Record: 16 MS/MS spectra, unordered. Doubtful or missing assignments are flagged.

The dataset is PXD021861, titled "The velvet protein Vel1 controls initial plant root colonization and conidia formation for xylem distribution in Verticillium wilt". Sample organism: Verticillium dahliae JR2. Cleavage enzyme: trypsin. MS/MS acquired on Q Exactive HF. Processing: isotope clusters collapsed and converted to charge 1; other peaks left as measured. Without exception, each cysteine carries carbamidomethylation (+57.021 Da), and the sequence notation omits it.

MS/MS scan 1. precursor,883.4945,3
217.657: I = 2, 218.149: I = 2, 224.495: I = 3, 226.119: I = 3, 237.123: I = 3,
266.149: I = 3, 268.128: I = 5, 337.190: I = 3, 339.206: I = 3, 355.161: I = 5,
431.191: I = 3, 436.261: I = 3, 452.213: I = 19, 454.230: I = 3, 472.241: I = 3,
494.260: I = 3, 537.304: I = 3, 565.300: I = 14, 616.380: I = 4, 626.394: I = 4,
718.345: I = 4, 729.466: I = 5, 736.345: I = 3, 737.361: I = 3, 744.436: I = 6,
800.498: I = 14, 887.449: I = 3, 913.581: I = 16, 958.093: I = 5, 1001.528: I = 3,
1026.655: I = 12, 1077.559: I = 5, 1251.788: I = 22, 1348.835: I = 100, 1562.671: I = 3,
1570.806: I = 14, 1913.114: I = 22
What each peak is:
226.119	int PQ
237.123	a2+
266.149	int PPA
337.190	int PPAA
355.161	int PAAD
431.191	b4-H2O+
452.213	int PPAAD
472.241	int PSTSV
565.300	int PPAADL
616.380	y5+
626.394	y11++
718.345	b7-H2O+
729.466	y6+
736.345	b7+
800.498	y7+
913.581	y8+
1026.655	y9+
1251.788	y11+
1348.835	y12+
1913.114	y18+
Hits:
- TYPSTSVPPAADLPPQILALQSLLR, 90%
Modified residues: none; Precursor mass error: +1.2 ppm; Intensity explained: 79%; Cleavages seen: 8 of 24; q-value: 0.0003; Precursor neutral mass: 2647.462 Da

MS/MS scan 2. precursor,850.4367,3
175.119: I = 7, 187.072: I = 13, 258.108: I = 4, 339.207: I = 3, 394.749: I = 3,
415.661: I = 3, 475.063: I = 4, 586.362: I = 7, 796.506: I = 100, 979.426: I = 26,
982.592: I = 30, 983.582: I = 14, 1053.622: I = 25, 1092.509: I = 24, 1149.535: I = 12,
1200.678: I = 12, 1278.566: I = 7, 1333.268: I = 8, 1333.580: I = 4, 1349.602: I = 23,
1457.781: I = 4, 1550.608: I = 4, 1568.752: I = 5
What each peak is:
175.119	y1+
187.072	int EG
258.108	int GEA
586.362	y5+
796.506	y7+
979.426	b9+
982.592	y8+
1053.622	y9+
1092.509	b10+
1149.535	b11+
1200.678	y10+
1278.566	b12+
1349.602	b13+
1457.781	y13+
Hits:
- [Gln->pyro-Glu]-QVEGHTICALGEAFAWPLQGLIR, 90%
Modified residues: cyclisation to pyroglutamate on the N-terminus; Precursor mass error: -0.5 ppm; Intensity explained: 86%; Cleavages seen: 10 of 22; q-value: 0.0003; Precursor neutral mass: 2548.288 Da

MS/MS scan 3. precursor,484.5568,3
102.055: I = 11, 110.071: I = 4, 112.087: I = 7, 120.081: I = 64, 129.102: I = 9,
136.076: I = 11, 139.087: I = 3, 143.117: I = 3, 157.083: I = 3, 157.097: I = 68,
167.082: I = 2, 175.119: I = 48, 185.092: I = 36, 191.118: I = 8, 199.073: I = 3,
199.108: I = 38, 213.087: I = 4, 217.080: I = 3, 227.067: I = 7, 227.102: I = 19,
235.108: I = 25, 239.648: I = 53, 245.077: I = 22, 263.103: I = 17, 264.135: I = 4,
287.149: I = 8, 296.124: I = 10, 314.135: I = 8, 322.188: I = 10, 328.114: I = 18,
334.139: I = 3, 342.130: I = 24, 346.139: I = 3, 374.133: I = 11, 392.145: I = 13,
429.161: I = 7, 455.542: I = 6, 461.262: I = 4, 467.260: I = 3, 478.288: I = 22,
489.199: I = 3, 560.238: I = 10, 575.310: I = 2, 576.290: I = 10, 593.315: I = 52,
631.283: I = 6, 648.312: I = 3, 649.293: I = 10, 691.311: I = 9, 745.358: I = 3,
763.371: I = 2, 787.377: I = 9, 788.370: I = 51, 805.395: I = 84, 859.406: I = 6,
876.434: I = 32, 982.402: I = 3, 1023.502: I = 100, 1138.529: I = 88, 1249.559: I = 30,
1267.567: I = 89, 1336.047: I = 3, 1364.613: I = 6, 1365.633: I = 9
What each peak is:
102.055	Imm-E
112.087	Imm-R-NH3
120.081	Imm-F
157.097	a2+
167.082	b2-H2O+
175.119	y1+
185.092	b2+
199.108	int PE-CO
213.087	int PD
217.080	int ED-CO
227.067	int ED-H2O
227.102	int PE
235.108	int DF-CO
239.648	y3++
245.077	int ED
263.103	int DF
296.124	b3-H2O+
314.135	b3+
328.114	int PDD
334.139	int DFA
342.130	int PED
374.133	int EDF-H2O
392.145	int EDF
429.161	b4+
461.262	y3-NH3+
478.288	y3+
489.199	int PEDF
560.238	int PEDFA
575.310	y4-H2O+
576.290	y4-NH3+
593.315	y4+
631.283	int PDDFR
691.311	y5-NH3+
788.370	y6-NH3+
805.395	y6+
859.406	y7-NH3+
876.434	y7+
1023.502	y8+
1138.529	y9+
1249.559	y10-H2O+
1267.567	y10+
1364.613	y11+
Hits:
- SPEDFAPDDFRR, 99%
Modified residues: none; Precursor mass error: +0.6 ppm; Intensity explained: 90%; Cleavages seen: 9 of 11; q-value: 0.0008; Precursor neutral mass: 1450.649 Da

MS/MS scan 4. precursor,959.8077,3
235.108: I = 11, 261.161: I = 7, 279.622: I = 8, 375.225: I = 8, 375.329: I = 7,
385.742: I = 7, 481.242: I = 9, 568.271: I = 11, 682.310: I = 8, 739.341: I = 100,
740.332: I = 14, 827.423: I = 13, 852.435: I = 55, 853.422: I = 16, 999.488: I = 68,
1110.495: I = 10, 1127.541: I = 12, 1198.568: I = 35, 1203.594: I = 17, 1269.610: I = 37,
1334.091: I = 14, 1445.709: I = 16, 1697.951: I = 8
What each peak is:
235.108	int YA
481.242	y4+
568.271	y5+
682.310	y6+
739.341	y7+
827.423	b8+
852.435	y8+
999.488	y9+
1127.541	y10+
1198.568	y11+
1203.594	b11+
1269.610	y12+
1445.709	b13+
Hits:
- AGINETQLTQFLEYAAQFLGNSGNYK, 90%
Modified residues: none; Precursor mass error: +1.1 ppm; Intensity explained: 80%; Cleavages seen: 12 of 25; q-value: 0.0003; Precursor neutral mass: 2876.401 Da

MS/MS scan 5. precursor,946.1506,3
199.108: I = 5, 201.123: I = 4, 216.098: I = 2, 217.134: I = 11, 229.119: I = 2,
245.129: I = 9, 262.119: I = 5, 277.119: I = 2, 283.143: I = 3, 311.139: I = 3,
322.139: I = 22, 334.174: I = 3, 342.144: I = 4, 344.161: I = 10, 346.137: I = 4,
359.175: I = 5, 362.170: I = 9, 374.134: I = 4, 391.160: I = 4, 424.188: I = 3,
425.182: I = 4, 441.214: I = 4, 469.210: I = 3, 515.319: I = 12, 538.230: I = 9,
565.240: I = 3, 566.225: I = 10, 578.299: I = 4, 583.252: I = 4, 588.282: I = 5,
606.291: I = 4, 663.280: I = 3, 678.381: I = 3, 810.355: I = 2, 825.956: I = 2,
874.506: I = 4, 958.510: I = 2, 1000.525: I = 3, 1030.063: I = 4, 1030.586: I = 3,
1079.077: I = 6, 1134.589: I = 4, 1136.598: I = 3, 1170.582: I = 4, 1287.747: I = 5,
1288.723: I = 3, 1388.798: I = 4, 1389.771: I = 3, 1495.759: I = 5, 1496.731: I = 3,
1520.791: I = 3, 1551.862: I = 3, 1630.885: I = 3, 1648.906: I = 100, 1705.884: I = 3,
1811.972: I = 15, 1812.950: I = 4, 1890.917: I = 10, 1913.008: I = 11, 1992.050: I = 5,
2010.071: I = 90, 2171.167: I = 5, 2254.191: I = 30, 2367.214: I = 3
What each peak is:
199.108	int PT
201.123	y2-NH3+
217.134	int PF-CO
245.129	int PF
262.119	int FN
283.143	int YF-CO
311.139	int YF
322.139	b3+
344.161	int PTY-H2O
359.175	int FNP
362.170	int PTY
424.188	int YPY
425.182	int YFN
441.214	a4+
469.210	b4+
515.319	y5+
565.240	b5-H2O+
566.225	b5-NH3+
583.252	b5+
606.291	int PFPTY
663.280	b6-NH3+
678.381	y6+
810.355	b7-NH3+
874.506	y8+
1079.077	y19++
1287.747	y12+
1388.798	y13+
1551.862	y14+
1630.885	y15-H2O+
1648.906	y15+
1811.972	y16+
1913.008	y17+
1992.050	y18-H2O+
2010.071	y18+
2254.191	y20+
Hits:
- TGYFNPFPTYPYTGSLRPVYPLSAK, 99%
Modified residues: none; Precursor mass error: +1.0 ppm; Intensity explained: 79%; Cleavages seen: 14 of 24; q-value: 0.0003; Precursor neutral mass: 2835.430 Da

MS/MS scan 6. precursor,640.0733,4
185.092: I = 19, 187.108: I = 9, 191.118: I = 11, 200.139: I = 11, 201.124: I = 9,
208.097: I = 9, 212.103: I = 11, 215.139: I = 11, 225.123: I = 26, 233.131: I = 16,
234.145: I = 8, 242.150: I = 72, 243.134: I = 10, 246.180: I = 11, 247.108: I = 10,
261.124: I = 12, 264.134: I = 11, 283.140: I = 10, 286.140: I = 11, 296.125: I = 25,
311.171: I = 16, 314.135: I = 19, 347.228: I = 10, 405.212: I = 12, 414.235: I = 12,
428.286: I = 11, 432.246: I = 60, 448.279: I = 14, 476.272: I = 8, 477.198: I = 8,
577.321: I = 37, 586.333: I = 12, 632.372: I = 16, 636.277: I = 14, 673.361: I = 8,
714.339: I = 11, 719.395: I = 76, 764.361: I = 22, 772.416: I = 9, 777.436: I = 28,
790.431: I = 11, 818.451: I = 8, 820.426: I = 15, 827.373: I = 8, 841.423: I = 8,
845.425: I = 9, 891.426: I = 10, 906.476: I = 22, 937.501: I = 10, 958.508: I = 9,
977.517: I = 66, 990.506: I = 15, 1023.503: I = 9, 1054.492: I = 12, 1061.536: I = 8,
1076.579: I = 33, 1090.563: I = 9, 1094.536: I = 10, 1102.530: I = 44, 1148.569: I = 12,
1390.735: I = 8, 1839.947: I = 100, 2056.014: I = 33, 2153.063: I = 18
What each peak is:
225.123	b2-NH3+
242.150	b2+
296.125	int PSE-H2O
314.135	int PSE
347.228	y3+
405.212	b3+
414.235	int ADKV
448.279	y4+
477.198	int YPSE
577.321	y5+
777.436	y7+
906.476	y8+
977.517	y9+
1076.579	y10+
1390.735	y13+
1839.947	y18+
2056.014	y20+
2153.063	y21+
Hits:
- IQYPSEPGSHAADKVAESLETSLK, 99%
Modified residues: none; Precursor mass error: -2.6 ppm; Intensity explained: 45%; Cleavages seen: 12 of 23; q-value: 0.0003; Precursor neutral mass: 2556.264 Da

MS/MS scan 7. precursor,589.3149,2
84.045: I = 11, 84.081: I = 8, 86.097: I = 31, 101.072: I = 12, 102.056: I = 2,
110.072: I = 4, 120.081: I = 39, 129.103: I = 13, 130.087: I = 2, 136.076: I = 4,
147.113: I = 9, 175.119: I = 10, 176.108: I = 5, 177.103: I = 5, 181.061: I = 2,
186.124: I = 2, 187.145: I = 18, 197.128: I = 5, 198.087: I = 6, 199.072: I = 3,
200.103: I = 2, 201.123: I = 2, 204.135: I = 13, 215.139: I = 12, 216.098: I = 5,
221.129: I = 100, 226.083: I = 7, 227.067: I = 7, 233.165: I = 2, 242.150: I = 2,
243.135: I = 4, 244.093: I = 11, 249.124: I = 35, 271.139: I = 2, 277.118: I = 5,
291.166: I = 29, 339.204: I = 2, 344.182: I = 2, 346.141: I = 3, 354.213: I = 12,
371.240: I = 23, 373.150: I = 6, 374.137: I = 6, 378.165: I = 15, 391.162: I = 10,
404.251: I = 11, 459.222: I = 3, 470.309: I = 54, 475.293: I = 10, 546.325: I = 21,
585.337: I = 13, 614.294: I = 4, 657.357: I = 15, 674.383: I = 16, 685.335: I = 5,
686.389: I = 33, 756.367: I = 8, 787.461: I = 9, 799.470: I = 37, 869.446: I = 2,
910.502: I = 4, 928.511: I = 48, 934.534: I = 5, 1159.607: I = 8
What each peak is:
84.045	Imm-Q-NH3
84.081	Imm-K-NH3
86.097	Imm-L/I
101.072	a1+
120.081	Imm-F
129.103	y1-H2O+
130.087	y1-NH3+
147.113	y1+
186.124	y2-H2O+
204.135	y2+
216.098	a2+
226.083	b2-H2O+
227.067	b2-NH3+
244.093	b2+
271.139	int QAA
291.166	y3+
373.150	b3-H2O+
374.137	b3-NH3+
391.162	b3+
404.251	y4+
475.293	y5+
546.325	y6+
614.294	b5-H2O+
657.357	y7-NH3+
674.383	y7+
685.335	b6-H2O+
756.367	b7-H2O+
787.461	y8+
869.446	b8-H2O+
934.534	y9+
Hits:
- QDFLQAAISGK, 99%
Modified residues: none; Precursor mass error: +1.2 ppm; Intensity explained: 41%; Cleavages seen: 9 of 10; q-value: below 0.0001; Precursor neutral mass: 1176.615 Da

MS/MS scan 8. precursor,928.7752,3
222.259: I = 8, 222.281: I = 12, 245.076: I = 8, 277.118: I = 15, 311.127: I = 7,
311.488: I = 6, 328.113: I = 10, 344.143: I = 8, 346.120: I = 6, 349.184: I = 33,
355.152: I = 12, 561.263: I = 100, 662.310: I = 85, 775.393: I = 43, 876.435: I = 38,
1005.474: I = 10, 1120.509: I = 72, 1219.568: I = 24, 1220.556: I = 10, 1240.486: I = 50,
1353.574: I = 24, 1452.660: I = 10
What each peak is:
245.076	int DE
277.118	b2+
344.143	int DDI
349.184	y3+
561.263	y5+
662.310	y6+
775.393	y7+
876.435	y8+
1005.474	y9+
1120.509	y10+
1219.568	y11+
1240.486	b11+
1353.574	b12+
1452.660	b13+
Hits:
- FEFGLDEATDDIVLVDETLTPDSSR, 99%
Modified residues: none; Precursor mass error: +0.5 ppm; Intensity explained: 88%; Cleavages seen: 12 of 24; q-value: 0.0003; Precursor neutral mass: 2783.304 Da

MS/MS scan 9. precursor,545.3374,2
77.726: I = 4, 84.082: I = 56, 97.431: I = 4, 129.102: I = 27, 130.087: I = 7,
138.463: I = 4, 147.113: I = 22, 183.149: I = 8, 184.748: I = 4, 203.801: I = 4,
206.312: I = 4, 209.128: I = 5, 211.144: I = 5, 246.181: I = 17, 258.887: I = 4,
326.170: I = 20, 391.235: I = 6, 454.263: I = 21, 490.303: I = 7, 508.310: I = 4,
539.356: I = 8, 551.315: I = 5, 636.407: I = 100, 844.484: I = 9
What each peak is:
84.082	Imm-K-NH3
129.102	y1-H2O+
130.087	y1-NH3+
147.113	y1+
183.149	int PL-CO
209.128	b2-NH3+
211.144	int PL
246.181	y2+
326.170	int PLD
391.235	int PPPV
454.263	b4+
490.303	int PPPVV
539.356	y5+
551.315	b5+
636.407	y6+
844.484	b8+
Hits:
- KPLDPPPVVK, 90%
Modified residues: none; Precursor mass error: +0.8 ppm; Intensity explained: 91%; Cleavages seen: 4 of 9; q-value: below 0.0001; Precursor neutral mass: 1088.660 Da

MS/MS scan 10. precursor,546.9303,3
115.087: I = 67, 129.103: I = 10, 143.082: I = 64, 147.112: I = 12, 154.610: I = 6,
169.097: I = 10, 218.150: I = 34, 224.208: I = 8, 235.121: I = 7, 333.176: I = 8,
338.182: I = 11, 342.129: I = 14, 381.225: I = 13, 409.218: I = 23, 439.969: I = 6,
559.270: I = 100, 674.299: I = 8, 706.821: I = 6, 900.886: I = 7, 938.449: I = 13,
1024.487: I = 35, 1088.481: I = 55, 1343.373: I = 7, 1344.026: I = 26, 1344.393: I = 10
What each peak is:
115.087	a2+
129.103	y1-H2O+
143.082	b2+
147.112	y1+
169.097	int PA
218.150	y2+
235.121	int HP
333.176	y3+
338.182	int SIH
342.129	int DPE
409.218	int ASIH
559.270	y5+
674.299	y6+
1024.487	y10-CH4SO+
1088.481	y10+
Hits:
- AAASIHPAM[Oxidation]VDPEDAK, 90%
Modified residues: oxidation on M9; Precursor mass error: -1.7 ppm; Intensity explained: 82%; Cleavages seen: 7 of 15; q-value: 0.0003; Precursor neutral mass: 1637.769 Da

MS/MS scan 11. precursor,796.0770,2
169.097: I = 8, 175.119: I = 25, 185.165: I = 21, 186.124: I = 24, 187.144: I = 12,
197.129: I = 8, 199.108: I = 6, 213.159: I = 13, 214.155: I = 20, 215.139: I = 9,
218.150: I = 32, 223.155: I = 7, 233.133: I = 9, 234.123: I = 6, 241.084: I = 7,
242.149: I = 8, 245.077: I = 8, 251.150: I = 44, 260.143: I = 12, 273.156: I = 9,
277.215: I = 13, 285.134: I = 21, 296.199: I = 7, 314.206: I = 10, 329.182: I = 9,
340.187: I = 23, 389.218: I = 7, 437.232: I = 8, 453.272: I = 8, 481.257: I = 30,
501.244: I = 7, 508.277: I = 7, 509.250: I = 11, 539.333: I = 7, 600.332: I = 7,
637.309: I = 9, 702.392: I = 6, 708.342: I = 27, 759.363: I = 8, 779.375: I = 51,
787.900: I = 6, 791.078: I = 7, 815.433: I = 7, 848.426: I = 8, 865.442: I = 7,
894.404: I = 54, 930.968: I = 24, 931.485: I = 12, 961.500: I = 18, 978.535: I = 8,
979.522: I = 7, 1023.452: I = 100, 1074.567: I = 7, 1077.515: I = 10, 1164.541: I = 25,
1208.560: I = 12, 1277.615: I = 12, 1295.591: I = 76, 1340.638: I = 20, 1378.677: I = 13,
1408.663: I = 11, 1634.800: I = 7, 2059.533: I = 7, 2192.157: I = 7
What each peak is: none made
Hits: no peptide assigned
Precursor neutral mass: 1590.139 Da

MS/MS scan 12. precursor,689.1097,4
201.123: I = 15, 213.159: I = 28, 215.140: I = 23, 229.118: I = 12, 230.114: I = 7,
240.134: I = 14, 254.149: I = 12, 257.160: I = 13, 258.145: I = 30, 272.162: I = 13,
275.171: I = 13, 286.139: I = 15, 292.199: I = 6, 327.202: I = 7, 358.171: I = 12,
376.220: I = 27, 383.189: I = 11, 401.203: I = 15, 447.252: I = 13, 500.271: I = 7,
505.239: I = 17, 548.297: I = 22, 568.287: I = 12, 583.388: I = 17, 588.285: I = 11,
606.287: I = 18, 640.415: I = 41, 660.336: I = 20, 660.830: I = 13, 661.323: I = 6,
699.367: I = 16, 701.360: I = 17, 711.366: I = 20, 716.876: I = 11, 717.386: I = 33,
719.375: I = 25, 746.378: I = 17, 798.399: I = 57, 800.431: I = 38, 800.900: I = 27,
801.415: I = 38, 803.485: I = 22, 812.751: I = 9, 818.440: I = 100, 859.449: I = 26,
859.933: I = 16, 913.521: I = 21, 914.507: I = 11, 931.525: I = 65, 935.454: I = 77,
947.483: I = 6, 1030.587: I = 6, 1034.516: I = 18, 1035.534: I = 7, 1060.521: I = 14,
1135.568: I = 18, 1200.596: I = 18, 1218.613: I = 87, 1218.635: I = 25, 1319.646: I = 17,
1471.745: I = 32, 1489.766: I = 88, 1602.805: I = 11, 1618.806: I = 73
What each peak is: none made
Hits: no reliable match
Precursor neutral mass: 2752.410 Da

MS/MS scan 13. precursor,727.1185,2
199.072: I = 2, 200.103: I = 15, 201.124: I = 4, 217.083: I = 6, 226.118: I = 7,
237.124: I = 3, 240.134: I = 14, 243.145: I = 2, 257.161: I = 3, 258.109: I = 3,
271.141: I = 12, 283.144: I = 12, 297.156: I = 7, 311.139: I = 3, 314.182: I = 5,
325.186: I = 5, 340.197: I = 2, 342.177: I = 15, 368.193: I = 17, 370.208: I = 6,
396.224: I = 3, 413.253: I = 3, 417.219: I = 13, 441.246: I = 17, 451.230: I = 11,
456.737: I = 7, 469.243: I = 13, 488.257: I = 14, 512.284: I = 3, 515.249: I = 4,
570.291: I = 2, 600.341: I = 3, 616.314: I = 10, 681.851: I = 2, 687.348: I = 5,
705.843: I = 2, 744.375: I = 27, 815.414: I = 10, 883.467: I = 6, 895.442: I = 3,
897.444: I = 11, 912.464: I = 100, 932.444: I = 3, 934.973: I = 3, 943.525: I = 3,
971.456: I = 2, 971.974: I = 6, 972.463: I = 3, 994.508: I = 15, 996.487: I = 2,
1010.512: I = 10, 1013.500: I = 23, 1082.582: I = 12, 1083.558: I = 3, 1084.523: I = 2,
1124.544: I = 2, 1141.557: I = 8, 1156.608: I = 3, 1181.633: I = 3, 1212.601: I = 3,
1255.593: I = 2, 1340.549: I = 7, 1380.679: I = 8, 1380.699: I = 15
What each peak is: none made
Hits: none found
Precursor neutral mass: 1452.222 Da

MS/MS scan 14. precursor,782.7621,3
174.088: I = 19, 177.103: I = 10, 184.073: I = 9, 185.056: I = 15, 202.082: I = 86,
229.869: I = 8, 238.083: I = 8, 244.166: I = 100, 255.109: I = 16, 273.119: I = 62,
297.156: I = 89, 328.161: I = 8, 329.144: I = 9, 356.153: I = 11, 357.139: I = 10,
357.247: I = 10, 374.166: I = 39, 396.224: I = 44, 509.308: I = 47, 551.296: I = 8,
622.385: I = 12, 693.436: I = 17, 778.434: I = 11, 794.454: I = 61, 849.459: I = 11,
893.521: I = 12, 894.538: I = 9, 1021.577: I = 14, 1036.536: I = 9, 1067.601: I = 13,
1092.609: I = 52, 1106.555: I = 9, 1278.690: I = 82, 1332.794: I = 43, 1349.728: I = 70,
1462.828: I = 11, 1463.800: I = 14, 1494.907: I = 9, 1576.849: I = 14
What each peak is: none made
Hits: no reliable match
Precursor neutral mass: 2345.264 Da

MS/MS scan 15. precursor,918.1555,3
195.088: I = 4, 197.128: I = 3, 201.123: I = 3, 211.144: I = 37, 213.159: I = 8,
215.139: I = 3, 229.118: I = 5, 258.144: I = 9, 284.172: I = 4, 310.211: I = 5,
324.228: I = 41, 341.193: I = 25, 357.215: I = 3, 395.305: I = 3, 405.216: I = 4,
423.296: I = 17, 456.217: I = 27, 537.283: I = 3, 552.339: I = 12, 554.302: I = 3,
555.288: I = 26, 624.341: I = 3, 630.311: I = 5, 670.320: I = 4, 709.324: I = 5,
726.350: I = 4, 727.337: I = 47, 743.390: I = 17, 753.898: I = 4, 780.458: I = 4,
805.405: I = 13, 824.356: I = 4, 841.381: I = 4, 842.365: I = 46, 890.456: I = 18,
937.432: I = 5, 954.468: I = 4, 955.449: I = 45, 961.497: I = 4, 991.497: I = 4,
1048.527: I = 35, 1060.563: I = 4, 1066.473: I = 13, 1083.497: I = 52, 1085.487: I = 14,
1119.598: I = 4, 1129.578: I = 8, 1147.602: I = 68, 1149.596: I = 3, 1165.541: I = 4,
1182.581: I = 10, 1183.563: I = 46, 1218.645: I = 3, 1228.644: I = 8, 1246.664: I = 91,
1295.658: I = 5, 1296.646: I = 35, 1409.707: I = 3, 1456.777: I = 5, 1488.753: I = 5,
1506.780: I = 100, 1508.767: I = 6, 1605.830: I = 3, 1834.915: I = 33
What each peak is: none made
Hits: not identified
Precursor neutral mass: 2751.445 Da

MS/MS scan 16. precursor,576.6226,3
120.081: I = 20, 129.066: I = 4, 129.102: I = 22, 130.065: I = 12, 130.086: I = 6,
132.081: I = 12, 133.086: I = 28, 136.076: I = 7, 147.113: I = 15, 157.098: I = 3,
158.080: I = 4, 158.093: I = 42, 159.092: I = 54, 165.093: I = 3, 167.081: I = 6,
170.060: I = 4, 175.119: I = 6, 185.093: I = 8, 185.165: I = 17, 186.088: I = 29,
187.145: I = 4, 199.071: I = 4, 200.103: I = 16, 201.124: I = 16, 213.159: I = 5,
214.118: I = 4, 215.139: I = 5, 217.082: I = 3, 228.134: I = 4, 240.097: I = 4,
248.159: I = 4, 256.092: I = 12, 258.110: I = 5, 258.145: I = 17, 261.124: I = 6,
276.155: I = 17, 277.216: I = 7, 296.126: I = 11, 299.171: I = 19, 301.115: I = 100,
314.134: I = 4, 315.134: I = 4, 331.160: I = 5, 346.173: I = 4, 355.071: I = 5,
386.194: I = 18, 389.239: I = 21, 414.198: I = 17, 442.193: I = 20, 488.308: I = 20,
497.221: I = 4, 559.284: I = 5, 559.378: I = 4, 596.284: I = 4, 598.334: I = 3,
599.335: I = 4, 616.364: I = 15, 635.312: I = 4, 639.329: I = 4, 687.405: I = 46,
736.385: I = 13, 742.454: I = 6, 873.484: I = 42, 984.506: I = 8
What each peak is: none made
Hits: no reliable match
Precursor neutral mass: 1726.846 Da